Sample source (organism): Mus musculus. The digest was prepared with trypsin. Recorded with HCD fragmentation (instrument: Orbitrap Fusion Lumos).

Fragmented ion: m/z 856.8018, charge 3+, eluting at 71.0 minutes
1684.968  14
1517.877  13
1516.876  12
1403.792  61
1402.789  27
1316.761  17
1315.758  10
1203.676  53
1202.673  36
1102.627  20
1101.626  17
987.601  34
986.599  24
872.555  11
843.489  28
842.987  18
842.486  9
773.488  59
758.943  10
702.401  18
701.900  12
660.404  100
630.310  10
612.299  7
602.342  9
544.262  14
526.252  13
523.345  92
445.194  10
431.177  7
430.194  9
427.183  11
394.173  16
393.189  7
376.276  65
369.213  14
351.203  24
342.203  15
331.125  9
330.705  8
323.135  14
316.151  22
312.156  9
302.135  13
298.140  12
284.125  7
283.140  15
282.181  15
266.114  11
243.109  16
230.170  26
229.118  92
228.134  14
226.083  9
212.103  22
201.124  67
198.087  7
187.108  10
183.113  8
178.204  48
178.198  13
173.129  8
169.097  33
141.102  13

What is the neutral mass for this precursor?
M = (m/z − 1.00728) × 3 = 2567.384 Da.

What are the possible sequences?
VELSDVQNPAISITDNVLHFK[TMT6plex] (confident, 99%)

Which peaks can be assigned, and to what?
660.404 y3; 523.345 y2; 229.118 b2; 201.124 a2; 376.276 y1; 773.488 y4; 1203.676 y8 isotope; 1202.673 y8; 169.097 int(PA); 1402.789 y10; 230.170 intact tag; 986.599 y6; 212.103 int(NP); 316.151 int(LSD); 1102.627 y7 isotope; 702.401 y10^2+ isotope; 1101.626 y7; 243.109 int(QN); 282.181 int(PAI); 283.140 int(NPA); 342.203 b3; 228.134 int(VQ); 369.213 int(PAIS); 544.262 b5; 141.102 int(PA-CO); 302.135 int(SDV); 526.252 b5-H2O; 298.140 int(LSD-H2O); 701.900 y10^2+; 872.555 y5; 1315.758 y9; 445.194 int(ELSD); 842.486 y13^2+; 430.194 int(SDVQ); 331.125 int(TDN); 330.705 y3^2+; 284.125 int(SDV-H2O)

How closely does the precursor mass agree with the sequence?
The m/z calculates to 856.8005, so the error is +1.5 ppm.

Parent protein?
Very-long-chain (3R)-3-hydroxyacyl-CoA dehydratase 3 (Hacd3, Q8K2C9), residues 23 to 43.